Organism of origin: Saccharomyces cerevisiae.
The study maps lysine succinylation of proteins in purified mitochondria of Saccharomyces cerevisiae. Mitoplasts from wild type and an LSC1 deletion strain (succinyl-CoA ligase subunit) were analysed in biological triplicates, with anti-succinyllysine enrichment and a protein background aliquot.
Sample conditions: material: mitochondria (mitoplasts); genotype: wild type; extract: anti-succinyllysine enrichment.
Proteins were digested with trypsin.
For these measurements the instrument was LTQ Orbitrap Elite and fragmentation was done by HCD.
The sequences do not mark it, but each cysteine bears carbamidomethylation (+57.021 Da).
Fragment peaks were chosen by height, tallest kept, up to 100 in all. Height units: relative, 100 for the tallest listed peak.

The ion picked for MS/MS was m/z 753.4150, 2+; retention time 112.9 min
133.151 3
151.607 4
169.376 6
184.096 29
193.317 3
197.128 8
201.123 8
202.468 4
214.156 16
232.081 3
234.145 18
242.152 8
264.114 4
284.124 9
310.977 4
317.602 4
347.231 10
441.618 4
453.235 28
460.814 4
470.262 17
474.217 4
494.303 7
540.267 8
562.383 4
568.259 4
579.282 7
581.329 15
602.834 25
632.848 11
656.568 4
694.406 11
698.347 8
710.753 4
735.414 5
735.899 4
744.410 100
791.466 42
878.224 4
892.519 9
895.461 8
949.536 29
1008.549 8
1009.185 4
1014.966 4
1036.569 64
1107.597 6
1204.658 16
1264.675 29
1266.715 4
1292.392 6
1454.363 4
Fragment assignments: y_2 +SK = 234.145 | y_3 +I = 347.231 | y_4 +F = 494.303 | y_5 +S = 581.329 | y_6 +I = 694.406 | y_7 +P = 791.466 | y_8 +T = 892.519 | y_9 +G = 949.536 | y_10 +S = 1036.569 | y_11 +K[Succinyl] = 1264.675 | y_11++ = 632.848 | b_2 +QL = 242.152 | b_3 +K[Succinyl] = 470.262 | b_3-NH3 = 453.235 | b_4-NH3 = 540.267 | b_6-NH3 = 698.347 | a_2 = 214.156 | precursor-H2O++ = 744.410 | internal IS = 201.123 | internal K[Succinyl]SGT = 474.217
What it could be:
1. QLK[Succinyl]SGTPISFISK (0.90)
Protein match: Serine hydroxymethyltransferase, mitochondrial (SHM1, P37292)
Organism: Saccharomyces cerevisiae
Precursor neutral mass: 1504.815 Da
Peptide ends: one end was not made by the enzyme
Residues the ladder does not order: Q1-L2, S12-K13